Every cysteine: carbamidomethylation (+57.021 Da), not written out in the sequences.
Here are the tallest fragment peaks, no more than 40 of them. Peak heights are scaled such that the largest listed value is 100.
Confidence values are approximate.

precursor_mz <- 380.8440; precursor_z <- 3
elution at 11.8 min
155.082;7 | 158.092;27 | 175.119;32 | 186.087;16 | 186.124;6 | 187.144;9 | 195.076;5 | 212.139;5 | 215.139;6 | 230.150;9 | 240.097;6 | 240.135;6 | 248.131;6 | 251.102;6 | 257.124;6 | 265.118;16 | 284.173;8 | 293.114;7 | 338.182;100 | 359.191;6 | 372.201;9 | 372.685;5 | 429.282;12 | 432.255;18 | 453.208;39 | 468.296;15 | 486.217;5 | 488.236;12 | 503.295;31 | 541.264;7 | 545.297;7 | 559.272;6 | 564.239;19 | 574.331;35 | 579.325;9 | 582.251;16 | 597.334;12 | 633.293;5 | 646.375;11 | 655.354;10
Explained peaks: {"y1 +R": 175.119, "y2 +Y": 338.182, "y3 +D": 453.208, "y4 +E": 582.251, "b2 +TK": 230.150, "b3 +E": 359.191, "b4 +E": 488.236, "b5 +A": 559.272, "y1-17": 158.092, "y4-18": 564.239, "b2-18": 212.139, "b5-18": 541.264}
Ranked matches:
#1 TKEEAEDYR | 0.99
Chemical formula: C47H73N13O20 | Precursor error: +0.6 ppm | Share of listed intensity explained: 49% | Cleavages seen: 7 of 8 | From protein: Aspartyl/glutamyl-tRNA(Asn/Gln) amidotransferase subunit B (gatB, O66766) | Residues: 263-271 | Taxon: Aquifex aeolicus | Neutral mass: 1139.510 Da | Order not shown by the fragments: T1-K2

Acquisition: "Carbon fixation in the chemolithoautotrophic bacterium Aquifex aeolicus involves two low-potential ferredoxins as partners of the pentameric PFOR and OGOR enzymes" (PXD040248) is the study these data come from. The sample material stems from Aquifex aeolicus. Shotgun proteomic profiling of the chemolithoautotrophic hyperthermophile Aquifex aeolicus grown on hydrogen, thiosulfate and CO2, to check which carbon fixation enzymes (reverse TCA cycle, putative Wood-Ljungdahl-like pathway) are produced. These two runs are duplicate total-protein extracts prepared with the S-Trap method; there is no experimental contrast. Peptides were generated by digestion with trypsin. Mass spectrometer Q Exactive, fragmentation HCD.